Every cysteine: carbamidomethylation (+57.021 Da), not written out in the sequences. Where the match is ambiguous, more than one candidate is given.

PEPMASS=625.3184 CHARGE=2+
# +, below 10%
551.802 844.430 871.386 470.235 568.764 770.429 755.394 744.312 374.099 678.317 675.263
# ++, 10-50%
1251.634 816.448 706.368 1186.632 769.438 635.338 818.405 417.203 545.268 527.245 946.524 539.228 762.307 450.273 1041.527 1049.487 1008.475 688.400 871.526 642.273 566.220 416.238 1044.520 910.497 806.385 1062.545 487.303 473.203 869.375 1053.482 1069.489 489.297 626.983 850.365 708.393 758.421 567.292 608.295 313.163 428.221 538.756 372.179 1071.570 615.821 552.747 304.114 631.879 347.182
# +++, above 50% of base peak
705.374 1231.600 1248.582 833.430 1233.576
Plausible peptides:
* STDLQAM(ox)AAGLR (fairly confident, 90%)
Modifications: oxidation on M7
Precursor error: +7.2 ppm
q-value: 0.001
Labelled peaks:
304.114	b3
417.203	b4
487.303	y5
527.245	b5-H2O
545.268	b5
705.374	y7
769.438	y8-CH4SO
833.430	y8
946.524	y9
1044.520	y10-NH3

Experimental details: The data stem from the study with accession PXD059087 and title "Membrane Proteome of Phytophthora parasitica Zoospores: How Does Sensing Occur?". The sample is from Phytophthora nicotianae. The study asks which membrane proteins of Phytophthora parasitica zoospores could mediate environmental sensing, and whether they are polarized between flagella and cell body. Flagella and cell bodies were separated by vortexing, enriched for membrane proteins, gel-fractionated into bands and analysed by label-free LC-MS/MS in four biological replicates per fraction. Sample details: material: zoospore flagella membrane fraction; time: zoospore stage; medium: V8 liquid medium, then 2% water agar for 7 days, zoospores released in water; extract: membrane-enriched (Mem-PER), SDS-PAGE gel band in-gel tryptic digest. Proteolysis: trypsin. Instrument for these spectra: timsTOF Pro.